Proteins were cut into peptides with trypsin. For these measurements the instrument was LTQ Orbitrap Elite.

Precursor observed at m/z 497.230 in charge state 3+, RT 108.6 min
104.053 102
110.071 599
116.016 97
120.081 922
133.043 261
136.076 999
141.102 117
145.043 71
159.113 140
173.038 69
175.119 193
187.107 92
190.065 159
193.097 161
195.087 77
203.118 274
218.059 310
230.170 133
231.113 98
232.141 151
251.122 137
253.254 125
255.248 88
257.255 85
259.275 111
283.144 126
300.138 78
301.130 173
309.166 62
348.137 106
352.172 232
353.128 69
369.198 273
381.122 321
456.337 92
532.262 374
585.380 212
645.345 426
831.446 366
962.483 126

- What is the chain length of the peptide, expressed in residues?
  A total of 12 residues.

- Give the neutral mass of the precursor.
  The calculation (m/z − 1.00728) × 3 returns 1488.668 Da.

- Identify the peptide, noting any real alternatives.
  1) C(cam)GYFMSVLYHGR (0.99)

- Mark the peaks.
  136.076 is imm Y | 120.081 is imm F | 110.071 is imm H | 645.345 is y5 | 532.262 is y4 | 831.446 is y7 | 381.122 is b3 | 218.059 is b2 | 369.198 is y3 | 133.043 is a1 | 352.172 is y3-NH3 | 175.119 is y1 | 301.130 is YH internal | 190.065 is a2 | 232.141 is y2 | 159.113 is SV-CO internal | 962.483 is y8 | 104.053 is imm M | 187.107 is SV internal | 195.087 is HG internal | 353.128 is a3

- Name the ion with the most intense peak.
  It is imm Y at m/z 136.076: the immonium ion of tyrosine.

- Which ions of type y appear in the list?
  y1, y2, y3, y4, y5, y7 and y8.

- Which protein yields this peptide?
  Uncharacterized protein (MGAL_10B077506, A0A8B6DJW0), residues 39 to 50.

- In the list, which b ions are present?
  b2 and b3.